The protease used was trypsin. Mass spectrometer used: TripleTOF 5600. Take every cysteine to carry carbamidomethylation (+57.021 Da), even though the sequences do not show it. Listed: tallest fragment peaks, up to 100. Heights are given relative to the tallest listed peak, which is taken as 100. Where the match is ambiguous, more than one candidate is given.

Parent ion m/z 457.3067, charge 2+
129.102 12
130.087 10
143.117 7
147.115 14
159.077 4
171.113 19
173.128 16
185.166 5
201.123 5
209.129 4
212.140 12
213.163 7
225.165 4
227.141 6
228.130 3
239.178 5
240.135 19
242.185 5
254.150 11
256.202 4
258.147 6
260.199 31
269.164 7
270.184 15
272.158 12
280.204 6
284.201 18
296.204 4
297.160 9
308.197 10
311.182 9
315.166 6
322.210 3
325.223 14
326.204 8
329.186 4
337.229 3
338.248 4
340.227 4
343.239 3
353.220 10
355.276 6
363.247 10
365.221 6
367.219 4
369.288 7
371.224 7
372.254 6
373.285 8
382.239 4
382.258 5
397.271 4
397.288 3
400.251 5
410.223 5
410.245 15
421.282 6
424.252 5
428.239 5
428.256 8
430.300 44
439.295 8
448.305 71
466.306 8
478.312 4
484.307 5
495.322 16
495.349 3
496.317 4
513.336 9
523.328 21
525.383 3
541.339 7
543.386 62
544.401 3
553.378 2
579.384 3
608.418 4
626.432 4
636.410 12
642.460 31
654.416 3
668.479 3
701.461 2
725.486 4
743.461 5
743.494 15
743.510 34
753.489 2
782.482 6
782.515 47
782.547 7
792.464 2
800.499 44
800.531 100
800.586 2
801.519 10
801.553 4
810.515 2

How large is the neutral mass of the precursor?
912.599 Da = 2 × (m/z − 1.00728).

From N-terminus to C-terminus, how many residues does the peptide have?
Its length is 9 residues.

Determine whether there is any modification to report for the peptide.
No modifications to list.

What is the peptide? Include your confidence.
IGTVLGILK
Confidence: secure

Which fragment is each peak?
147.12 y1 +K
260.20 y2 +L
373.29 y3 +I
430.30 y4 +G
543.39 y5 +L
642.46 y6 +V
743.51 y7 +T
372.25 y7²⁺
800.53 y8 +G
171.11 b2 +IG
272.16 b3 +T
371.22 b4 +V
484.31 b5 +L
541.34 b6 +G
654.42 b7 +I
129.10 y1-H2O
130.09 y1-NH3
242.19 y2-H2O
725.49 y7-H2O
363.25 y7-H2O²⁺
782.52 y8-H2O
254.15 b3-H2O
353.22 b4-H2O
466.31 b5-H2O
523.33 b6-H2O
636.41 b7-H2O
143.12 a2
513.34 a6
448.31 precursor-H2O²⁺
159.08 GT internal
173.13 TV-CO internal
201.12 TV internal
240.14 GTV-H2O internal
258.15 GTV internal